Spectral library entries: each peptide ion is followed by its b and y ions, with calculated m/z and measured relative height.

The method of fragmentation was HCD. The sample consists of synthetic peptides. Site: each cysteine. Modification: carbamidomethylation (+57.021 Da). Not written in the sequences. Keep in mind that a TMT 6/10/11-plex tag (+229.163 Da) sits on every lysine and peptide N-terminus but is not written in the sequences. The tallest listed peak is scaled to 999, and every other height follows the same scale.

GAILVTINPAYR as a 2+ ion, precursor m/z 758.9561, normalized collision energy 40
175.119 ... 709 y1
287.192 ... 460 b1
338.182 ... 120 y2
358.229 ... 999 b2
409.219 ... 30 y3
471.313 ... 779 b3
506.272 ... 320 y4
584.397 ... 689 b4
620.315 ... 90 y5
683.465 ... 410 b5
733.399 ... 70 y6
784.513 ... 310 b6
834.447 ... 130 y7
897.597 ... 50 b7
933.515 ... 130 y8
1011.640 ... 100 b8
1046.599 ... 140 y9
1159.683 ... 50 y10
1230.720 ... 20 y11

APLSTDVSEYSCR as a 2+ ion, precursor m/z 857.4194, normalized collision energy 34
175.119 ... 140 y1
301.207 ... 999 b1
335.150 ... 30 y2
398.260 ... 50 b2
422.182 ... 40 y3
511.344 ... 90 b3
585.245 ... 170 y4
598.376 ... 60 b4
699.424 ... 20 b5
707.319 ... 50 y12++
714.288 ... 20 y5
801.320 ... 80 y6
814.451 ... 250 b6
900.388 ... 300 y7
913.519 ... 50 b7
1000.551 ... 30 b8
1015.415 ... 40 y8
1116.463 ... 40 y9
1129.594 ... 80 b9
1203.495 ... 90 y10
1292.657 ... 20 b10
1316.579 ... 30 y11
1379.689 ... 10 b11
1413.631 ... 300 y12
1539.720 ... 10 b12

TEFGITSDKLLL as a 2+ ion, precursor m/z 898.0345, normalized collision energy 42
245.186 ... 20 y2
331.218 ... 599 b1
460.260 ... 999 b2
607.329 ... 350 b3
664.350 ... 689 b4
715.528 ... 400 y4
719.403 ... 310 b9++
775.945 ... 130 b10++
777.434 ... 310 b5
830.555 ... 60 y5
832.487 ... 60 b11++
878.482 ... 140 b6
917.587 ... 90 y6
965.514 ... 50 b7
1018.635 ... 120 y7
1080.541 ... 440 b8
1131.719 ... 10 y8
1188.740 ... 70 y9
1335.808 ... 40 y10
1464.851 ... 20 y11

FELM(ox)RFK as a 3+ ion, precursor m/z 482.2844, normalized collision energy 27
262.176 ... 70 y2++
340.226 ... 100 y3++
376.276 ... 519 y1
377.239 ... 70 b1
461.755 ... 509 b5++
470.286 ... 999 y5++
506.281 ... 849 b2
523.344 ... 689 y2
534.807 ... 100 y6++
535.289 ... 210 b6++
619.365 ... 440 b3

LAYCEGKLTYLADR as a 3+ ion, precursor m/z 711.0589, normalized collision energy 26
175.119 ... 839 y1
290.146 ... 20 y2
343.254 ... 170 b1
361.183 ... 20 y3
414.291 ... 100 b2
474.267 ... 30 y4
604.864 ... 20 y8++
633.374 ... 390 y9++
637.330 ... 40 y5
640.857 ... 150 b7++
697.399 ... 180 b8++
697.896 ... 80 y10++
738.378 ... 60 y6
747.923 ... 150 b9++
829.455 ... 140 b10++
851.462 ... 40 y7
859.443 ... 130 y12++
866.428 ... 120 b5
885.997 ... 120 b11++
894.961 ... 290 y13++
921.515 ... 80 b12++
979.029 ... 999 b13++

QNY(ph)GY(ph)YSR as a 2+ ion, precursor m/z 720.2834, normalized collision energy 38
175.119 ... 999 y1
262.151 ... 310 y2
358.229 ... 589 b1
425.214 ... 210 y3
472.272 ... 250 b2
668.244 ... 60 y4
715.301 ... 200 b3
725.265 ... 170 y5
772.323 ... 470 b4
968.295 ... 100 y6
1015.352 ... 370 b5
1082.338 ... 230 y7
1178.416 ... 130 b6
1265.448 ... 210 b7

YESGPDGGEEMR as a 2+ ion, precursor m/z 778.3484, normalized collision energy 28
175.119 ... 150 y1
306.159 ... 440 y2
393.234 ... 170 b1
435.202 ... 110 y3
522.276 ... 230 b2
609.308 ... 90 b3
621.266 ... 20 y5
666.330 ... 80 b4
678.288 ... 999 y6
878.409 ... 769 b6
890.367 ... 40 y8
935.431 ... 30 b7
947.389 ... 70 y9
1034.421 ... 150 y10
1121.495 ... 90 b9
1163.463 ... 80 y11
1250.537 ... 170 b10
1381.578 ... 20 b11

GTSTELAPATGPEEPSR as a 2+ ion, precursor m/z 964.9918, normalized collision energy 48
175.119 ... 589 y1
262.151 ... 60 y2
287.192 ... 390 b1
359.204 ... 909 y3
388.239 ... 290 b2
475.271 ... 310 b3
488.246 ... 200 y4
576.319 ... 350 b4
705.362 ... 999 b5
714.342 ... 80 y6
771.363 ... 100 y7
818.446 ... 330 b6
872.411 ... 30 y8
889.483 ... 200 b7
943.448 ... 30 y9
1040.501 ... 90 y10
1111.538 ... 40 y11
1224.622 ... 30 y12
1353.664 ... 20 y13

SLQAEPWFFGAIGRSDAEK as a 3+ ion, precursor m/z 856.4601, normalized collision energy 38
317.202 ... 580 b1
376.276 ... 419 y1
430.286 ... 364 b2
467.761 ... 13 y6++
496.272 ... 40 y7++
505.318 ... 95 y2
552.814 ... 40 y8++
558.345 ... 580 b3
576.355 ... 526 y3
588.333 ... 27 y9++
616.843 ... 81 y10++
629.382 ... 419 b4
690.378 ... 81 y11++
691.382 ... 95 y4
758.425 ... 999 b5
763.912 ... 67 y12++
778.414 ... 162 y5
855.477 ... 67 b6
895.483 ... 40 b14++
905.478 ... 567 y14++
969.999 ... 95 y15++
991.537 ... 54 y7
996.512 ... 149 b16++
1005.518 ... 122 y16++
1041.557 ... 122 b7
1069.547 ... 54 y17++
1096.552 ... 40 b18++
1104.621 ... 27 y8
1126.089 ... 81 y18++
1188.625 ... 67 b8
1232.680 ... 40 y10
1379.748 ... 54 y11
1463.752 ... 13 b11
1809.948 ... 13 y14